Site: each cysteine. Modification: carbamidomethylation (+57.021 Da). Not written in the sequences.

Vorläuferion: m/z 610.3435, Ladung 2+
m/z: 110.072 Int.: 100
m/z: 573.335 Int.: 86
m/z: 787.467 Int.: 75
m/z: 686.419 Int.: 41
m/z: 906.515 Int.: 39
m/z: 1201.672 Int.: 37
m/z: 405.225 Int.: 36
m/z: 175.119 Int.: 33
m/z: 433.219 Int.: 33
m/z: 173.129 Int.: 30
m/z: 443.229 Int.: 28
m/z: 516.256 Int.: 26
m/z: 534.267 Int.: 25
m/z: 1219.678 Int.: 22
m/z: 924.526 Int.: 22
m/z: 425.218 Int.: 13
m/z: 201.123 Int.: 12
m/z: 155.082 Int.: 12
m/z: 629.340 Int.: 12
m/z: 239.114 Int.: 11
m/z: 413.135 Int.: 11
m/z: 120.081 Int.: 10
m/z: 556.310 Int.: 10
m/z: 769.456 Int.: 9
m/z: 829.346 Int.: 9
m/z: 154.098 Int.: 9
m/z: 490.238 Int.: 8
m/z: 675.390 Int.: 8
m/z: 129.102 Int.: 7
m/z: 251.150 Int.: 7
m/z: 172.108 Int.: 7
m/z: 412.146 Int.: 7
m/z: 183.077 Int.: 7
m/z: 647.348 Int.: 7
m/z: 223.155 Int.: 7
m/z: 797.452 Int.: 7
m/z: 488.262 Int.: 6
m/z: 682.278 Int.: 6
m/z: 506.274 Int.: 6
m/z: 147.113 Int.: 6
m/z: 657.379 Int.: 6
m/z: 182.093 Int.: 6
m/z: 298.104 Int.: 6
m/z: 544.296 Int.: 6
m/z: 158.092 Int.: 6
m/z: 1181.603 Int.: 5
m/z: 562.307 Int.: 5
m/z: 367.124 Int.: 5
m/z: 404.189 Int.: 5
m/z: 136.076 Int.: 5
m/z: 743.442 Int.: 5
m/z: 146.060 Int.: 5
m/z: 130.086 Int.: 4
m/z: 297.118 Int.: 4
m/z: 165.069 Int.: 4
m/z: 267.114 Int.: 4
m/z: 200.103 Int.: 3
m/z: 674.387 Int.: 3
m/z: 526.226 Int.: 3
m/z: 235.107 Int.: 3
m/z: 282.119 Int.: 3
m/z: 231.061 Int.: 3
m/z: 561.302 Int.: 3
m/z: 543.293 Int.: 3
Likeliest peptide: (-17.03)-QALHTLPTSLR
Assignment confidence: 99%
Runners-up: n/a
Elemental formula: C54H90N16O16
Theoretical neutral mass: 1218.6721 Da
Precursor error: +0.3 ppm
Share of listed intensity explained: 70%
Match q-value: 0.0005
Stretches of unproven order: Q1-A2, P7-L10
Peak labels: imm. H (110.072) | y5 (573.335) | y7 (787.467) | y6 (686.419) | y8-H2O (906.515) | a4 (405.225) | y1 (175.119) | b4 (433.219) | int(SL-CO) (173.129) | b5-H2O (516.256) | b5 (534.267) | parent (1219.678) | y8 (924.526) | int(SL) (201.123) | a2 (155.082) | b6-H2O (629.340) | int(HT) (239.114) | y5-NH3 (556.310) | y7-H2O (769.456) | int(LH) (251.150) | b2 (183.077) | b6 (647.348) | int(LH-CO) (223.155) | a5 (506.274) | y1-NH3 (158.092)

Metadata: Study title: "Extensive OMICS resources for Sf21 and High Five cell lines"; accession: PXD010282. The study's record names Spodoptera frugiperda and Trichoplusia ni. Sample conditions: strain: Sf21; material: cells; extract: tryptic peptides, high pH reversed-phase prefractionated; method: MaxQuant Andromeda peak list, HCD FTMS. enzyme=trypsin. Processing: isotope clusters collapsed and converted to charge 1; other peaks left as measured.